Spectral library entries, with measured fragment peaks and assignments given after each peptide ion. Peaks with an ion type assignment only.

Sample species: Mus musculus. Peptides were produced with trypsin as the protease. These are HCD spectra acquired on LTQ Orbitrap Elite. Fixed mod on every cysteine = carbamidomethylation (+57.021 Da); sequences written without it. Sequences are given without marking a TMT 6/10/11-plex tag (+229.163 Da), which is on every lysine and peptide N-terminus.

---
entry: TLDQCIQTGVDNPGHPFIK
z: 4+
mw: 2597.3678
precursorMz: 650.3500
peakList:
  - [101.07, 0.08, "immonium Q"]
  - [110.07, 0.52, "immonium H"]
  - [120.08, 0.06, "immonium F"]
  - [133.04, 0.17, "immonium C(cam)"]
  - [230.17, 1.00, "cleaved tag"]
  - [292.14, 0.10, "int(PGH)"]
  - [331.22, 0.16, "b1"]
  - [376.28, 0.67, "y1"]
  - [427.26, 0.04, "y5-NH3++"]
  - [444.30, 0.31, "b2"]
  - [489.36, 0.23, "y2"]
  - [512.81, 0.10, "y7++"]
  - [559.33, 0.62, "b3"]
  - [619.39, 0.04, "y3-NH3"]
  - [636.43, 0.14, "y3"]
  - [659.39, 0.08, "a4"]
  - [687.39, 0.31, "b4"]
  - [733.48, 0.94, "y4"]
  - [819.42, 0.23, "a5"]
  - [847.42, 0.33, "b5"]
  - [927.56, 0.04, "y6"]
  - [960.51, 0.06, "b6"]
  - [1024.62, 0.08, "y7"]
P(correct): 0.99

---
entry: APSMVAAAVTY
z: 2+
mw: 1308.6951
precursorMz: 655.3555
peakList:
  - [104.05, 0.02, "immonium M"]
  - [115.09, 0.02, "int(AA-CO)"]
  - [136.08, 0.06, "immonium Y"]
  - [143.08, 0.03, "int(AA)"]
  - [143.12, 0.02, "int(VA-CO)"]
  - [171.11, 0.04, "int(VA)"]
  - [173.13, 0.03, "int(VT-CO)"]
  - [182.08, 0.13, "y1"]
  - [201.12, 0.08, "int(VT)"]
  - [214.12, 0.02, "int(AAA)"]
  - [230.17, 0.36, "cleaved tag"]
  - [242.15, 0.02, "int(VAA)"]
  - [265.12, 0.03, "y2-H2O"]
  - [272.16, 0.03, "int(AVT)"]
  - [273.21, 0.05, "a1"]
  - [283.13, 0.13, "y2"]
  - [301.21, 0.15, "b1"]
  - [316.13, 0.01, "int(PSM)"]
  - [364.19, 0.02, "y3-H2O"]
  - [457.30, 0.01, "a3"]
  - [467.28, 0.04, "b3-H2O"]
  - [485.29, 0.10, "b3"]
  - [486.24, 0.02, "int(PSMVA)"]
  - [557.27, 0.02, "int(PSMVAA)"]
  - [588.34, 0.07, "a4"]
  - [598.32, 0.05, "b4-H2O"]
  - [616.33, 1.00, "b4"]
  - [687.41, 0.07, "a5"]
  - [715.40, 0.50, "b5"]
  - [758.45, 0.04, "a6"]
  - [786.44, 0.40, "b6"]
  - [829.48, 0.04, "a7"]
  - [857.47, 0.31, "b7"]
  - [900.52, 0.03, "a8"]
  - [928.51, 0.16, "b8"]
P(correct): 0.99

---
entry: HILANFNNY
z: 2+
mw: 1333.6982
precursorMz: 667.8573
peakList:
  - [110.07, 0.04, "immonium H"]
  - [120.08, 0.44, "immonium F"]
  - [136.08, 0.26, "immonium Y"]
  - [157.13, 0.01, "int(LA-CO)"]
  - [182.08, 0.04, "y1"]
  - [185.13, 0.02, "int(LA)"]
  - [186.09, 0.04, "int(AN)"]
  - [201.10, 0.02, "int(NN-CO)"]
  - [229.09, 0.03, "int(NN)"]
  - [230.17, 0.38, "cleaved tag"]
  - [234.12, 0.08, "int(NF-CO)"]
  - [262.12, 0.09, "int(NF)"]
  - [279.10, 0.05, "y2-NH3"]
  - [296.12, 0.03, "y2"]
  - [299.17, 0.02, "int(LAN)"]
  - [332.72, 0.18, "b4++"]
  - [339.23, 0.14, "a1"]
  - [367.23, 1.00, "b1"]
  - [389.74, 0.12, "b5++"]
  - [393.14, 0.02, "y3-NH3"]
  - [452.32, 0.12, "a2"]
  - [463.27, 0.04, "b6++"]
  - [480.31, 0.86, "b2"]
  - [565.41, 0.05, "a3"]
  - [593.40, 0.46, "b3"]
  - [636.44, 0.02, "a4"]
  - [664.44, 0.30, "b4"]
  - [750.48, 0.05, "a5"]
  - [778.48, 0.37, "b5"]
  - [897.55, 0.02, "a6"]
  - [925.54, 0.02, "b6"]
  - [1039.58, 0.02, "b7"]
P(correct): 0.99